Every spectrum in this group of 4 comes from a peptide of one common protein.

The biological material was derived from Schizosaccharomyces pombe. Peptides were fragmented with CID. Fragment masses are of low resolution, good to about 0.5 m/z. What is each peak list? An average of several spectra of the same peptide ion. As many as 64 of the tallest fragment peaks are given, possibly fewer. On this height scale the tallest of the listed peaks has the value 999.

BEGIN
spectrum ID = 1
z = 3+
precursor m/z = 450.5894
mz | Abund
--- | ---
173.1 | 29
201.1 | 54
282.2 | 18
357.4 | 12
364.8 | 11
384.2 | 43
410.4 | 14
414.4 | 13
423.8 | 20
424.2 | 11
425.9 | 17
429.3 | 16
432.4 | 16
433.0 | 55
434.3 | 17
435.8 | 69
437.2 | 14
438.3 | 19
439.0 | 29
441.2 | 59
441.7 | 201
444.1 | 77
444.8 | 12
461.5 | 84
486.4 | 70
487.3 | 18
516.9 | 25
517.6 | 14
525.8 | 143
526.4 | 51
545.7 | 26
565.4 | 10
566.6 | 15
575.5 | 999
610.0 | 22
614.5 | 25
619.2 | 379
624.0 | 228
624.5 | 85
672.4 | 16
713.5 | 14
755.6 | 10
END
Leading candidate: LSVEAHVQPITR
Probability: 99%
Other contenders: none close
Explained peaks: y10++ = 575.5, y11++ = 619.2, y9++ = 525.8, y8++ = 461.5, y4 = 486.4, b8++ = 433.0, b2 = 201.1, y10+++ = 384.2, a2 = 173.1, y9-H2O++ = 516.9, y5 = 614.5, y11-H2O++ = 610.0, b8-H2O++ = 423.8, y4 iso1 = 487.3

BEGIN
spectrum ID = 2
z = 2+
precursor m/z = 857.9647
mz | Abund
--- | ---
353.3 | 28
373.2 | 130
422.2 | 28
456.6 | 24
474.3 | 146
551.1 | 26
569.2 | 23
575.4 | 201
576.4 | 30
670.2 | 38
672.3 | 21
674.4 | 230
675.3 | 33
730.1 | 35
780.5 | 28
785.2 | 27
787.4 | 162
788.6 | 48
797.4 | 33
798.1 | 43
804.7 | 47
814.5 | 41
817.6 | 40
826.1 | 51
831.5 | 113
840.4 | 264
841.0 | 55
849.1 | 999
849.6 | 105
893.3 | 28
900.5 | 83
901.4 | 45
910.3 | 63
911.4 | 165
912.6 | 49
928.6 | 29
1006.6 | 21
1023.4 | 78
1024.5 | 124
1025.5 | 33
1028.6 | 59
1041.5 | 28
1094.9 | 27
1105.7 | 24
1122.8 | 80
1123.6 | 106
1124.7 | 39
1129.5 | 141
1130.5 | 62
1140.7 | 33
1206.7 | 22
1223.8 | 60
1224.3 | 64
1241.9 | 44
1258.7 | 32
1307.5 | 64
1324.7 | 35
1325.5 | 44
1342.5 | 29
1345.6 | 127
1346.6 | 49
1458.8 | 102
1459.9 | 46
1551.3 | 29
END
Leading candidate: QQISETQIIVTTPEK
Probability: 99%
Other contenders: none close
Explained peaks: p-H2O++ = 849.1, y6 = 674.4, y5 = 575.4, b8-NH3 = 911.4, y7 = 787.4, y4 = 474.3, y10 = 1129.5, y3 = 373.2, y12 = 1345.6, b9-NH3 = 1024.5, b10-NH3 = 1123.6, y13 = 1458.8, y8 = 900.5, y10 iso1 = 1130.5, b11-H2O = 1223.8, y9 = 1028.6, b8-NH3 iso1 = 912.6, y12 iso1 = 1346.6, y7 iso1 = 788.6, y13 iso1 = 1459.9, y8 iso1 = 901.4, b10-NH3 iso1 = 1124.7, b6-NH3 = 670.2, b12-H2O = 1324.7, y13++ = 730.1, y6 iso1 = 675.3, b7-H2O = 797.4, b9-NH3 iso1 = 1025.5, b10 = 1140.7, y11 = 1258.7, y5 iso1 = 576.4, b8 = 928.6, b3-NH3 = 353.3, b9 = 1041.5, b5-NH3 = 569.2

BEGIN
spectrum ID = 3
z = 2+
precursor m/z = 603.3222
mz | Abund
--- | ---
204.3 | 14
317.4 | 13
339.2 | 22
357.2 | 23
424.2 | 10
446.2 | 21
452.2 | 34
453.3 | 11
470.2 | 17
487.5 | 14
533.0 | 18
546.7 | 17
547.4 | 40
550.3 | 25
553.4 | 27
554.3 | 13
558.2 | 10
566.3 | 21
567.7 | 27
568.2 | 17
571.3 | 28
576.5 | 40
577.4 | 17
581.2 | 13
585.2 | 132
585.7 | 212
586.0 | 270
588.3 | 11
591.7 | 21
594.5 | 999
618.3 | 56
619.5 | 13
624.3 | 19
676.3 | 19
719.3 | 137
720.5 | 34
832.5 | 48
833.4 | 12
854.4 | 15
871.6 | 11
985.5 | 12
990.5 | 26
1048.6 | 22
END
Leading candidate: QSGTLTATELGK
Probability: 99%
Other contenders: none close
Explained peaks: p-H2O++ = 594.5, y7 = 719.3, y6 = 618.3, y8 = 832.5, y5 = 547.4, b6-NH3 = 571.3, y10 = 990.5, b4-NH3 = 357.2, y4 = 446.2, y8 iso1 = 833.4, b6 = 588.3

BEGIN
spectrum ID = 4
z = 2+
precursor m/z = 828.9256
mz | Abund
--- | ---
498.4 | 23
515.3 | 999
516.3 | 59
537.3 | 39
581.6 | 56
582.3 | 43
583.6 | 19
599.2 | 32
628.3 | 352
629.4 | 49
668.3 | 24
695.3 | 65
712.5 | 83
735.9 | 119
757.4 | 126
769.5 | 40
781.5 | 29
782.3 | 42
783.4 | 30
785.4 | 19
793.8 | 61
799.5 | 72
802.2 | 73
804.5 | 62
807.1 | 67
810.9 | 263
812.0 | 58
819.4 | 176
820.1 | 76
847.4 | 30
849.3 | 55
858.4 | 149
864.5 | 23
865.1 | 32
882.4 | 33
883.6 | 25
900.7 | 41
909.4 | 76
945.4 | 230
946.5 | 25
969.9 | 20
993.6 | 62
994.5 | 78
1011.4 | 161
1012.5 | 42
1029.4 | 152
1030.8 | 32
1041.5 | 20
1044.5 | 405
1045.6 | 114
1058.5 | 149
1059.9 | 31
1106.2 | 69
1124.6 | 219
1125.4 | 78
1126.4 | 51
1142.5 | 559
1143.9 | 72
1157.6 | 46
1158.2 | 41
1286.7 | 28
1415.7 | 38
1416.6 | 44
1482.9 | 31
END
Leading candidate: QIEEVLSTELPQDR
Probability: 99%
Other contenders: none close
Explained peaks: y4 = 515.3, b10 = 1142.5, y5 = 628.3, y8 = 945.4, b10-H2O = 1124.6, b9-H2O = 1011.4, b9 = 1029.4, y9 = 1058.5, y7 = 858.4, y6 = 757.4, b6 = 712.5, b7 = 799.5, b6-NH3 = 695.3, y4 iso1 = 516.3, y5 iso1 = 629.4, y10 = 1157.6, b5-NH3 = 582.3, b7-NH3 = 782.3, y12 = 1415.7, b8-H2O = 882.4, b5 = 599.2, b7-H2O = 781.5, y11 = 1286.7, y8 iso1 = 946.5, y9-NH3 = 1041.5

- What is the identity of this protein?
  Pre-mRNA-splicing factor brr2 (brr2, Q9UT24).